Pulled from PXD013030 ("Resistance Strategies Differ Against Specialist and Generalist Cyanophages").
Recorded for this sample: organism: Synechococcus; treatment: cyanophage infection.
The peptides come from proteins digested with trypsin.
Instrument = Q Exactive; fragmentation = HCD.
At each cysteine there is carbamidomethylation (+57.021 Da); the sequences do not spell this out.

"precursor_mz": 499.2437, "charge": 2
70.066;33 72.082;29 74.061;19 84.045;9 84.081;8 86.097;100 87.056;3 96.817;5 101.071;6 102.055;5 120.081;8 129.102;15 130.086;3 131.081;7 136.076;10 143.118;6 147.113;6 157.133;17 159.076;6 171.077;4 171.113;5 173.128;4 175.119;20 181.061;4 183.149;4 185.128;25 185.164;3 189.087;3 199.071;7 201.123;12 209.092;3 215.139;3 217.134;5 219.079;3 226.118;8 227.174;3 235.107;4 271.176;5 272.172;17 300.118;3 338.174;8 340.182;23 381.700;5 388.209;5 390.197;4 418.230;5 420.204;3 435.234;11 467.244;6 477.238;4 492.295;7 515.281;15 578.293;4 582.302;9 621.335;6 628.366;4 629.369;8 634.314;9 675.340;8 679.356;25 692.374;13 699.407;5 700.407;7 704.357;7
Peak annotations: 175.12: y1; 272.17: y2; 435.23: y3; 582.30: y4; 679.36: y5; 340.18: y5^2+; 381.70: y6-H2O^2+; 199.07: b2-H2O; 300.12: b3-H2O; 102.06: a1; 189.09: a2; 70.07: P immonium; 74.06: T immonium; 84.05: E-H2O immonium; 120.08: F immonium; 136.08: Y immonium
Best hit: ESTPFYPR isolated at M+1
Certainty: fairly confident, 85%
Other candidates: SAM(ox)AEGLFR - doubtful, 10%
More than one sequence is compatible with the scan.
PTMs: none | Theoretical neutral mass: 995.4712 Da | Share of listed intensity explained: 32% | Bonds covered: 5 of 7